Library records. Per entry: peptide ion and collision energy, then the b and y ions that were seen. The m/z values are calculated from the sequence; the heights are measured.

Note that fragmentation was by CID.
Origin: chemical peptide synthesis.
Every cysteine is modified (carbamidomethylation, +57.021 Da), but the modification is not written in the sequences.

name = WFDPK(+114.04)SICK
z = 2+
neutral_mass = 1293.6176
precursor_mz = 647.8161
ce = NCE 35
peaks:
307.143, 90 y2
334.155, 170 b2
420.228, 30 y3
423.729, 180 y6^2+
449.182, 290 b3
481.242, 160 y7^2+
494.748, 40 b7^2+
507.260, 160 y4
546.235, 20 b4
554.776, 70 y8^2+
749.397, 30 y5
788.373, 70 b5
846.450, 999 y6
875.405, 20 b6
961.477, 989 y7
988.489, 50 b7
1108.546, 70 y8
1148.519, 60 b8

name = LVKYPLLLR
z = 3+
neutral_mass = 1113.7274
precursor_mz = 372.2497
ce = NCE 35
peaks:
171.131, 20 b3^2+
175.119, 30 y1
201.147, 90 y3^2+
213.160, 140 b2
288.203, 370 y2
301.189, 180 b5^2+
306.216, 40 y5^2+
341.255, 10 b3
357.731, 509 b6^2+
387.747, 20 y6^2+
401.287, 999 y3
414.273, 130 b7^2+
451.795, 759 y7^2+
501.329, 430 y8^2+
504.318, 40 b4
514.371, 70 y4
601.371, 100 b5
611.424, 60 y5
714.455, 90 b6
774.487, 50 y6

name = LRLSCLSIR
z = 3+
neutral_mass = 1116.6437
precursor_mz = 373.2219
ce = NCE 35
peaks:
175.119, 444 y1
188.121, 111 y3^2+
235.658, 92 b4^2+
244.663, 259 y4^2+
270.192, 92 b2
288.203, 407 y2
315.673, 999 b5^2+
324.679, 148 y5^2+
375.235, 19 y3
383.277, 55 b3
415.731, 370 b7^2+
424.737, 74 y7^2+
470.309, 222 b4
472.273, 19 b8^2+
488.319, 814 y4
502.787, 130 y8^2+
630.339, 611 b5
648.350, 37 y5
743.423, 74 b6

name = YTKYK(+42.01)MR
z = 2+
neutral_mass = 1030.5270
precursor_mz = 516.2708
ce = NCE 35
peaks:
175.119, 30 y1
265.118, 70 b2
306.159, 70 y2
384.215, 829 y5^2+
393.213, 40 b3
434.739, 360 y6^2+
476.265, 330 y3
556.277, 100 b4
639.328, 999 y4
726.382, 30 b5
767.423, 430 y5
857.423, 40 b6
868.471, 50 y6

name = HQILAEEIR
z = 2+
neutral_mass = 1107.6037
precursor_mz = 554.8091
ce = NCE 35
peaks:
175.119, 30 y1
266.125, 290 b2
288.203, 340 y2
365.708, 20 y6^2+
379.209, 130 b3
417.246, 90 y3
486.280, 70 y8^2+
492.293, 80 b4
546.288, 210 y4
563.330, 30 b5
617.325, 230 y5
692.373, 60 b6
730.409, 490 y6
821.415, 260 b7
843.493, 999 y7
934.499, 30 b8
971.552, 360 y8

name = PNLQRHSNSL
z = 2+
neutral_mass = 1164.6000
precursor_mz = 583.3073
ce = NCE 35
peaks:
212.103, 110 b2
219.134, 22 y2
325.187, 66 b3
333.177, 22 y3
357.188, 11 y6^2+
373.706, 44 b6^2+
417.222, 55 b7^2+
420.209, 33 y4
421.217, 22 y7^2+
453.246, 22 b4
474.244, 516 b8^2+
477.759, 132 y8^2+
517.760, 999 b9^2+
534.781, 340 y9^2+
557.268, 165 y5
609.347, 143 b5
713.369, 121 y6
746.406, 187 b6
833.438, 99 b7
841.427, 154 y7
947.481, 22 b8
954.512, 154 y8
1068.554, 33 y9

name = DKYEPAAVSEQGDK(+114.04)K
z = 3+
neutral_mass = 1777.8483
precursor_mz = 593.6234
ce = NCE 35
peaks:
204.100, 10 b3^2+
244.129, 70 b2
252.642, 10 y3^2+
317.148, 10 b5^2+
345.182, 150 y5^2+
352.666, 50 b6^2+
388.185, 110 b7^2+
389.251, 500 y2
407.193, 60 b3
409.704, 60 y6^2+
437.719, 350 b8^2+
453.220, 400 y7^2+
481.235, 220 b9^2+
502.754, 330 y8^2+
504.278, 370 y3
536.235, 300 b4
538.273, 200 y9^2+
545.756, 250 b10^2+
561.299, 999 y4
573.791, 160 y10^2+
609.786, 120 b11^2+
622.318, 440 y11^2+
633.288, 50 b5
638.296, 170 b12^2+
686.839, 470 y12^2+
689.358, 809 y5
695.810, 689 b13^2+
704.325, 350 b6
768.370, 420 y13^2+
775.362, 440 b7
816.879, 250 b14^2+
818.400, 170 y6
832.418, 60 y14^2+
874.430, 390 b8
905.432, 400 y7
961.463, 90 b9
1004.501, 40 y8
1090.505, 60 b10

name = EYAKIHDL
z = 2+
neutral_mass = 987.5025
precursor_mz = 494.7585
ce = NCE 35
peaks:
247.129, 375 y2
348.706, 125 y6^2+
384.188, 187 y3
429.211, 999 b7^2+
430.237, 187 y7^2+
497.272, 62 y4
625.367, 125 y5
696.404, 375 y6
742.388, 125 b6
857.415, 62 b7